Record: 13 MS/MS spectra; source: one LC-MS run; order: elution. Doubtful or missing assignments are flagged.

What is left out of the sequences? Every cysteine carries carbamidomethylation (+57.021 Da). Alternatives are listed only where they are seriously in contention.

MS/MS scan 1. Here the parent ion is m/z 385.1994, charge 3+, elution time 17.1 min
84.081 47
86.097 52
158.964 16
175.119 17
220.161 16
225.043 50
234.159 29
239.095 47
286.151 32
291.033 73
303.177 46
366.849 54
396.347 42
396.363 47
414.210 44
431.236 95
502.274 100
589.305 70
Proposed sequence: KRS[Phospho]ISAQQR, 99%
Protein: Rho guanine nucleotide exchange factor 40 (ARHGEF40, Q8TER5)
Position in protein: 1080-1088
Neutral mass: 1152.576 Da
Marked peaks: 175.119 y1; 303.177 y2; 431.236 y3; 502.274 y4; 589.305 y5; 286.151 y2-NH3; 414.210 y3-NH3; 234.159 b4-H3PO4^2; 84.081 imm K-NH3; 86.097 imm L/I

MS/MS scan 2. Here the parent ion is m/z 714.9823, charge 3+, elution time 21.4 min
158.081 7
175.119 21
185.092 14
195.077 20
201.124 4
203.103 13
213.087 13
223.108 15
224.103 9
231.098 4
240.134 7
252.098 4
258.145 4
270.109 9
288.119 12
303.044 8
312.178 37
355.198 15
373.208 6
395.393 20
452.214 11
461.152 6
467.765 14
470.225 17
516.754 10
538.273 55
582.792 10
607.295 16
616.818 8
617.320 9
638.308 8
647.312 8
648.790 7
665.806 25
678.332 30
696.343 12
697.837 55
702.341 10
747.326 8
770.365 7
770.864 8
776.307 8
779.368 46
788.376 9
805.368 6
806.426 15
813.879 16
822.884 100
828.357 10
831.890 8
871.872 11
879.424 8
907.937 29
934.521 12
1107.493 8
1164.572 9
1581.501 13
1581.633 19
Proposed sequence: ETGLSYTEDDKKAS[Phospho]PEHR, 99%
Protein: Origin recognition complex subunit 1 (ORC1, Q13415)
Position in protein: 298-315
Neutral mass: 2141.925 Da
Marked peaks: 175.119 y1; 312.178 y2; 538.273 y4; 776.307 y6; 516.754 y8^2; 828.357 y13^2; 871.872 y14^2; 231.098 b2; 288.119 b3; 607.295 y5-H3PO4; 678.332 y6-H3PO4; 806.426 y7-H3PO4; 934.521 y8-H3PO4; 467.765 y8-H3PO4^2; 1164.572 y10-H3PO4; 582.792 y10-H3PO4^2; 647.312 y11-H3PO4^2; 697.837 y12-H3PO4^2; 779.368 y13-H3PO4^2; 822.884 y14-H3PO4^2; 879.424 y15-H3PO4^2; 907.937 y16-H3PO4^2; 213.087 b2-H2O; 270.109 b3-H2O; 470.225 b5-H2O; 203.103 a2; 201.124 int(LS); 240.134 int(GLS-H2O); 258.145 int(GLS); 461.152 int(TEDD)

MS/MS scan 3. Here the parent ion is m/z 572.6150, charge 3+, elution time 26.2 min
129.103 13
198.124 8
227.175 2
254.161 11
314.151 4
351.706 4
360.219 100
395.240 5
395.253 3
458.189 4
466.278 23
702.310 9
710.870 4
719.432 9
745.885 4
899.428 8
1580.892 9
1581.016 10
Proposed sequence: KS[Phospho]PFSGPTDPRPPPR, 60%
Neutral mass: 1714.823 Da
Marked peaks: 466.278 y4; 719.432 y6; 360.219 y6^2; 710.870 y13^2; 254.161 y2-H2O; 351.706 y6-NH3^2; 198.124 b2-H3PO4; 899.428 b9-H3PO4

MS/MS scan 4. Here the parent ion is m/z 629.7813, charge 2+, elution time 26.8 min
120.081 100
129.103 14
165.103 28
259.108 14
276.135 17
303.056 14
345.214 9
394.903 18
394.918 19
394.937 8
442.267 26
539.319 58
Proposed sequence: FQNYS[Phospho]PPPTK, 85%
Protein: E3 ubiquitin-protein ligase SH3RF2 (SH3RF2, Q8TEC5)
Position in protein: 645-654
Neutral mass: 1257.548 Da
Marked peaks: 345.214 y3; 442.267 y4; 539.319 y5; 276.135 b2; 129.103 y1-H2O; 259.108 b2-NH3; 120.081 imm F

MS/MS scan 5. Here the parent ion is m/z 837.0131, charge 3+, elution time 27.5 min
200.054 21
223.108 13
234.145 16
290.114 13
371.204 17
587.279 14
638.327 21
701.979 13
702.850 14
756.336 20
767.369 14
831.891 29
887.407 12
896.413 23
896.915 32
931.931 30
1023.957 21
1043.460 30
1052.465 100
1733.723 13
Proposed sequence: GSYGS[Phospho]DAEEEEYRQQLSEHSK, 95%
Protein: Tight junction protein 2 (TJP2, Q9UDY2)
Position in protein: 1155-1175
Neutral mass: 2508.017 Da
Marked peaks: 234.145 y2; 371.204 y3; 587.279 y5; 638.327 y10^2; 702.850 y11^2; 767.369 y12^2; 831.891 y13^2; 896.413 y14^2; 931.931 y15^2; 887.407 y14-H2O^2; 1023.957 y17-H3PO4^2; 1052.465 y18-H3PO4^2; 290.114 b3-H2O; 896.915 y14^2 iso1

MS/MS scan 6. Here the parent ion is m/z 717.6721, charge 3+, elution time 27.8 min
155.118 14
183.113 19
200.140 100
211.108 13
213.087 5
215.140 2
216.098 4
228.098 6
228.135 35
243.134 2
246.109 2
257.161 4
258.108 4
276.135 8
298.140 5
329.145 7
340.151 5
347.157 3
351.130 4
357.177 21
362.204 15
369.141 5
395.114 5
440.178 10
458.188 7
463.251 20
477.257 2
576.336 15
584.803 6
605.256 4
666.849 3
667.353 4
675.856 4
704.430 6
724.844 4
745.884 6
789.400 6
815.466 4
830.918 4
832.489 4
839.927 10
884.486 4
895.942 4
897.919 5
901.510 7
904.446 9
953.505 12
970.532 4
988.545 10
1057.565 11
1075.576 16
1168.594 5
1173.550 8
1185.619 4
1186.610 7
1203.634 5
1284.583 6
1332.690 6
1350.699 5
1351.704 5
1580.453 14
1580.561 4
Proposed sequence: NLETSSAFQSSS[Phospho]QKLTSQK, 75% / NLETSSAFQSS[Phospho]SQKLTSQK, 20%
Localization is not certain.
Protein: Zinc finger protein 281 (ZNF281, Q9Y2X9)
Position in protein: 774-792
Neutral mass: 2149.994 Da
Marked peaks under the best match: 362.204 y3; 463.251 y4; 576.336 y5; 704.430 y6; 832.489 y7; 1173.550 y10; 724.844 y12^2; 897.919 y16^2; 228.135 b2; 357.177 b3; 257.161 y2-H2O; 815.466 y7-NH3; 901.510 y8-H3PO4; 988.545 y9-H3PO4; 1075.576 y10-H3PO4; 1203.634 y11-H3PO4; 1284.583 y11-NH3; 1350.699 y12-H3PO4; 675.856 y12-H3PO4^2; 211.108 b2-NH3; 340.151 b3-NH3; 200.140 a2; 215.140 int(LT); 216.098 int(QS); 228.098 int(SSA-H2O); 243.134 int(LE); 246.109 int(SSA); 276.135 int(FQ); 347.157 int(TSSA); 1351.704 y12-H3PO4 iso1

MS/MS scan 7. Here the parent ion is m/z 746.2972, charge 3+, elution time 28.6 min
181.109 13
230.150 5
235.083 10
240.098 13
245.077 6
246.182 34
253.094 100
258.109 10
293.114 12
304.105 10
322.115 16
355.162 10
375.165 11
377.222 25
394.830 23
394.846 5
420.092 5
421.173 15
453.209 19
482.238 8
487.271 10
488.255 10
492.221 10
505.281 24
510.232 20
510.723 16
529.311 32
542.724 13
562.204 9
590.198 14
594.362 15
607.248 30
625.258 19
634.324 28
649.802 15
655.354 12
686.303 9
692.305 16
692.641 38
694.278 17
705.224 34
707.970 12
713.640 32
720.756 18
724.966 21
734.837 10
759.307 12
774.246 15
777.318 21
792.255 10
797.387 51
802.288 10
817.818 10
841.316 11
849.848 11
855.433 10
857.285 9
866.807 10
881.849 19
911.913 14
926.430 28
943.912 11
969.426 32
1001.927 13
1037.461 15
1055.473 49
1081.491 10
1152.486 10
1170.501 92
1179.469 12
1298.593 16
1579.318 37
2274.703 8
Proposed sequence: HDS[Phospho]GLDSM[Oxidation]KDEEYEQMVK, 95%
Protein: NF-kappa-B inhibitor alpha (NFKBIA, P25963)
Position in protein: 30-47
Neutral mass: 2235.870 Da
Marked peaks: 246.182 y2; 377.222 y3; 505.281 y4; 634.324 y5; 797.387 y6; 926.430 y7; 1055.473 y8; 1170.501 y9; 1298.593 y10; 649.802 y10^2; 253.094 b2; 420.092 b3; 590.198 b5; 705.224 b6; 792.255 b7; 720.756 b12^2; 802.288 b13^2; 866.807 b14^2; 487.271 y4-H2O; 488.255 y4-NH3; 1037.461 y8-H2O; 1152.486 y9-H2O; 943.912 y16-H3PO4^2; 235.083 b2-H2O; 322.115 b3-H3PO4; 492.221 b5-H3PO4; 607.248 b6-H3PO4; 694.278 b7-H3PO4; 774.246 b7-H2O; 841.316 b8-H3PO4; 542.724 b10-H3PO4^2; 817.818 b14-H3PO4^2; 881.849 b15-H3PO4^2; 562.204 a5; 713.640 precursor-H3PO4^3; 724.966 precursor-CH4SO^3; 240.098 int(EQ-H2O); 245.077 int(DE); 258.109 int(EQ); 293.114 int(EY); 421.173 int(YEQ)

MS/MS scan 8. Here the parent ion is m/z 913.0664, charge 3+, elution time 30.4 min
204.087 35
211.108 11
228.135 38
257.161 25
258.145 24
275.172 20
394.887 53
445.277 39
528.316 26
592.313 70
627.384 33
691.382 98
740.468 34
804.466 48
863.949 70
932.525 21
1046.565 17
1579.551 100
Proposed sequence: LNES[Phospho]DEQHQENEGTNQLVM[Oxidation]GIQK, 80% / LNESDEQHQENEGT[Phospho]NQLVM[Oxidation]GIQK, 10%
Localization is not certain.
Protein: Transcription initiation factor TFIID subunit 7 (TAF7, Q15545)
Position in protein: 261-283
Neutral mass: 2736.177 Da
Marked peaks under the best match: 275.172 y2; 445.277 y4; 592.313 y5; 691.382 y6; 804.466 y7; 932.525 y8; 1046.565 y9; 228.135 b2; 257.161 y2-H2O; 258.145 y2-NH3; 528.316 y5-CH4SO; 627.384 y6-CH4SO; 740.468 y7-CH4SO; 211.108 b2-NH3

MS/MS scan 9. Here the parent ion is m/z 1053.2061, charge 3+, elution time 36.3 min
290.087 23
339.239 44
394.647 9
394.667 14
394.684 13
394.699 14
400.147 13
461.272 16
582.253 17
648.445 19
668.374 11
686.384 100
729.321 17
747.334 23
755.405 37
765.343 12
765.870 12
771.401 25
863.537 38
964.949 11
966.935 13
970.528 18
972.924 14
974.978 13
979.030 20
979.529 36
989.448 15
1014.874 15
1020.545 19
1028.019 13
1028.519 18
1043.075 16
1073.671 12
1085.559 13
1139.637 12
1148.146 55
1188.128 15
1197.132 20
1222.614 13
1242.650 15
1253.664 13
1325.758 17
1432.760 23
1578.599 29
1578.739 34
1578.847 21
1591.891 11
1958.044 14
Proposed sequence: ASDGSFSLPLKPVISQPIHDSKS[Phospho]PGASNLK, 85%
Protein: Nuclear factor NF-kappa-B p100 subunit (NFKB2, Q00653)
Position in protein: 200-229
Neutral mass: 3156.596 Da
Marked peaks: 461.272 y4; 686.384 y7; 765.870 y14^2; 1028.019 y19^2; 1197.132 y22^2; 765.343 b8; 668.374 y7-H2O; 755.405 y8-H3PO4; 970.528 y10-H3PO4; 1222.614 y12-H3PO4; 1432.760 y14-H3PO4; 1043.075 y20-H3PO4^2; 1148.146 y22-H3PO4^2; 1188.128 y22-H2O^2; 400.147 b5-H2O; 747.334 b8-H2O; 1085.559 b11-H2O; 1958.044 b19-NH3; 979.030 b19-H2O^2; 979.529 b19-NH3^2; 1020.545 precursor-H3PO4^3; 339.239 int(PLK); 648.445 int(PLKPVI); 1028.519 y19^2 iso1

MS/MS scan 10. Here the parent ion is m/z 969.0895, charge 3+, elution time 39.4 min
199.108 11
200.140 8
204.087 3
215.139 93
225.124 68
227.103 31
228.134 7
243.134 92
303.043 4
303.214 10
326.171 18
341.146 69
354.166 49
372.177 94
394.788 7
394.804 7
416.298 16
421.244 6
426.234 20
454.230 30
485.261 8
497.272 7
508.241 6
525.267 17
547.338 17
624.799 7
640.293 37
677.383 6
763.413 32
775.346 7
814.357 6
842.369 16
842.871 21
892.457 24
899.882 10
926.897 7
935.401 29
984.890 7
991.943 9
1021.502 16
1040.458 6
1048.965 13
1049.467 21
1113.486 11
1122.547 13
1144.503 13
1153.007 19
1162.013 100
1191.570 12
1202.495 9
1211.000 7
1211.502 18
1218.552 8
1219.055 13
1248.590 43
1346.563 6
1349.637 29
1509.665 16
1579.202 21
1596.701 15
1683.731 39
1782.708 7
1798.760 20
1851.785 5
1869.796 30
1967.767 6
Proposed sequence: ELELPENIADSSCTGS[Phospho]TEESEMLKR, 95%
Protein: Mitogen-activated protein kinase kinase kinase 8 (MAP3K8, P41279)
Position in protein: 416-440
Neutral mass: 2904.247 Da
Marked peaks: 303.214 y2; 416.298 y3; 547.338 y4; 763.413 y6; 892.457 y7; 1021.502 y8; 1122.547 y9; 1346.563 y11; 1967.767 y17; 1211.000 y21^2; 243.134 b2; 372.177 b3; 485.261 b4; 200.140 y3-NH3^2; 1191.570 y10-H3PO4; 1248.590 y11-H3PO4; 624.799 y11-H3PO4^2; 1349.637 y12-H3PO4; 1509.665 y13-H3PO4; 1596.701 y14-H3PO4; 1683.731 y15-H3PO4; 842.369 y15-H3PO4^2; 1798.760 y16-H3PO4; 899.882 y16-H3PO4^2; 1869.796 y17-H3PO4; 935.401 y17-H3PO4^2; 991.943 y18-H3PO4^2; 1048.965 y19-H3PO4^2; 1113.486 y20-H3PO4^2; 1162.013 y21-H3PO4^2; 1202.495 y21-NH3^2; 1218.552 y22-H3PO4^2; 225.124 b2-H2O; 354.166 b3-H2O; 215.139 a2; 199.108 int(PE-CO); 227.103 int(PE); 228.134 int(NI); 341.146 int(PEN); 454.230 int(LPEN); 525.267 int(PENIA); 640.293 int(PENIAD); 842.871 y15-H3PO4^2 iso1; 1049.467 y19-H3PO4^2 iso1; 1211.502 y21^2 iso1; 1219.055 y22-H3PO4^2 iso1

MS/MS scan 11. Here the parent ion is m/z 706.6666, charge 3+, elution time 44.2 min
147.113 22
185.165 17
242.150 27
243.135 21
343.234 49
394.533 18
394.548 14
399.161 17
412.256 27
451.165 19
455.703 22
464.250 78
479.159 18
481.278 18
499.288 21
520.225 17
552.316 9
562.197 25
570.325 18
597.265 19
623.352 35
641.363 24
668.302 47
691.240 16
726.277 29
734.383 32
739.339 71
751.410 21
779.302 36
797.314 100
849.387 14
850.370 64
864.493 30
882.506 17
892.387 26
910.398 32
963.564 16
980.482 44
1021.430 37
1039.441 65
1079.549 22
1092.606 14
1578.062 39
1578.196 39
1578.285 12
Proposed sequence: QM[Oxidation]GYTEAIEVIQAASS[Phospho]PVK, 98%
Protein: Nuclear factor NF-kappa-B p105 subunit (NFKB1, P19838)
Position in protein: 878-896
Neutral mass: 2116.978 Da
Marked peaks: 147.113 y1; 343.234 y3; 597.265 y5; 668.302 y6; 739.339 y7; 980.482 y9; 1079.549 y10; 726.277 b6; 797.314 b7; 910.398 b8; 1039.441 b9; 412.256 y4-H3PO4; 499.288 y5-H3PO4; 570.325 y6-H3PO4; 641.363 y7-H3PO4; 849.387 y8-H2O; 850.370 y8-NH3; 882.506 y9-H3PO4; 479.159 b4-NH3; 779.302 b7-H2O; 892.387 b8-H2O; 1021.430 b9-H2O; 242.150 int(IQ); 243.135 int(IE)

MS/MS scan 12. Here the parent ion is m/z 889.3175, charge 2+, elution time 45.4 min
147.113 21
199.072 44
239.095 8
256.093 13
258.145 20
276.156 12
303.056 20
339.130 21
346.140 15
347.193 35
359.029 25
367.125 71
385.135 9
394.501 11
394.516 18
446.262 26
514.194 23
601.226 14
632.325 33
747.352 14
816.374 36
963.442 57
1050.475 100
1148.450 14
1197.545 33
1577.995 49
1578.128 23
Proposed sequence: EGS[Phospho]EFSFS[Phospho]DGEVAEK, 99%
Protein: Serine/threonine-protein kinase RIO2 (RIOK2, Q9BVS4)
Position in protein: 330-344
Neutral mass: 1776.620 Da
Marked peaks: 147.113 y1; 276.156 y2; 347.193 y3; 446.262 y4; 632.325 y6; 747.352 y7; 1148.450 y10; 258.145 y2-H2O; 816.374 y8-H3PO4; 963.442 y9-H3PO4; 1050.475 y10-H3PO4; 1197.545 y11-H3PO4; 256.093 b3-H3PO4; 385.135 b4-H3PO4

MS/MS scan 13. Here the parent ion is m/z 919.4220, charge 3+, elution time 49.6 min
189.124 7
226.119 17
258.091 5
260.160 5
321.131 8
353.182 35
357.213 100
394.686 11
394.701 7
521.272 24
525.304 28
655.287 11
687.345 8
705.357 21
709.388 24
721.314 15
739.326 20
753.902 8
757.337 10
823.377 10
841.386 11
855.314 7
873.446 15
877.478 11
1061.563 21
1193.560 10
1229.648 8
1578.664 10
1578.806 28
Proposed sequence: STS[Phospho]PSDSLPCSLAGSPAPSPAPSPAPAGL, 40% / STSPSDS[Phospho]LPCSLAGSPAPSPAPSPAPAGL, 20% / STSPS[Phospho]DSLPCSLAGSPAPSPAPSPAPAGL, 15% / S[Phospho]TSPSDSLPCSLAGSPAPSPAPSPAPAGL, 10%
Localization is not certain.
Neutral mass: 2755.244 Da
Marked peaks under the best match: 189.124 y2; 260.160 y3; 357.213 y4; 525.304 y6; 709.388 y8; 877.478 y10; 1061.563 y12; 1229.648 y14; 855.314 b8; 757.337 b8-H3PO4; 226.119 int(PAG); 258.091 int(PC); 353.182 int(SPAP); 521.272 int(PAPSPA)

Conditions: Source organism: Homo sapiens. Experimental condition: strain: U2OS; material: cells; genotype: stable HA-RelA expression; treatment: etoposide; dose: 50 µM; time: 30 min; medium: DMEM with 10% FBS; extract: anti-HA RelA immunoprecipitation, TiO2 phosphopeptide enrichment. Protease: trypsin. Instrument and fragmentation method: Q Exactive HF, HCD.